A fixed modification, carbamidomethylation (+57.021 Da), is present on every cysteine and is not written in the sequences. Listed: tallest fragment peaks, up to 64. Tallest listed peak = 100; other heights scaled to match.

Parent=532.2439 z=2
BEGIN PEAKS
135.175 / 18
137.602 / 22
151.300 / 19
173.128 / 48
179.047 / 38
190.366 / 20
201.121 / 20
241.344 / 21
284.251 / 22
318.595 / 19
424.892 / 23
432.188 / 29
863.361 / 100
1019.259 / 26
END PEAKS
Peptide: TVPARDGTSC
Reliability: 60%
Competing matches: n/a
Measured neutral mass: 1062.473 Da
Fragment ions: 179.047 (y1), 863.361 (y8), 432.188 (y8 2+), 201.121 (b2), 173.128 (a2)

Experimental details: The sample material stems from Mus musculus. The sample: strain: HEK293T (expression host); material: purified recombinant ADAMTSL2-Myc-6xHis protein. Digestion: chymotrypsin. Fragmentation by HCD; spectra measured on Q Exactive.